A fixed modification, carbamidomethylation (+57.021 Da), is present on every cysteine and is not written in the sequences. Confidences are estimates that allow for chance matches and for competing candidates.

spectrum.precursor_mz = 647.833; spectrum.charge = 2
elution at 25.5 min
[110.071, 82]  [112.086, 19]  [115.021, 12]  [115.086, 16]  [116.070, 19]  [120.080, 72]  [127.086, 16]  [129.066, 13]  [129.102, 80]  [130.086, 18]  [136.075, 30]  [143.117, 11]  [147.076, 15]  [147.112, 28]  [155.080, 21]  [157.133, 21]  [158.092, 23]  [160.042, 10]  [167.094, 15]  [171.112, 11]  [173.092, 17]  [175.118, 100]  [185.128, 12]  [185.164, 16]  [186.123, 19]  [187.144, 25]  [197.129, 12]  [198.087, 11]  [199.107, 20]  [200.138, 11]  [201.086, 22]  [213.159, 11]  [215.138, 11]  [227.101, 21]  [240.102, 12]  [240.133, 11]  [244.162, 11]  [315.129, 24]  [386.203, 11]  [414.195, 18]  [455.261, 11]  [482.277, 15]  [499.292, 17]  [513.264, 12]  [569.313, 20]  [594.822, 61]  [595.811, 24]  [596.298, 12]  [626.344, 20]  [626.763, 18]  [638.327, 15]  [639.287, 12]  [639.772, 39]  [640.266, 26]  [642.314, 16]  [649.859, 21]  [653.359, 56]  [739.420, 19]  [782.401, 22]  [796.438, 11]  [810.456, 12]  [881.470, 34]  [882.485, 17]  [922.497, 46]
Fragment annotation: 147.112 -> y1 +K; 653.359 -> y7; 782.401 -> y8 +E; 881.470 -> y9 +V; 201.086 -> b2 +AE; 315.129 -> b3 +N; 414.195 -> b4 +V; 513.264 -> b5 +V; 642.314 -> b6 +E; 129.102 -> y1-H2O; 130.086 -> y1-NH3; 200.138 -> y2-H2O; 173.092 -> a2; 386.203 -> a4
Peptide matches:
  AENVVEPGPPSAK, secure
Mods: none
Calculated mass: 1293.6565 Da
Share of listed intensity explained: 25%
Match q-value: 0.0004
From protein: Histone acetyltransferase p300 (EP300, Q09472)
Protein's organism: Homo sapiens
Order not fixed by the main ion series: A1-E2, P7-A12

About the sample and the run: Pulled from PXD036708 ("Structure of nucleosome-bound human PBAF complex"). Sample source (organism): Homo sapiens. Sample details: strain: Expi293F; material: purified recombinant PBAF complex bound to acetylated nucleosome; treatment: DSS cross-linking with ADP-BeF3. Digest: trypsin. Instrument: Q Exactive; fragmentation: HCD.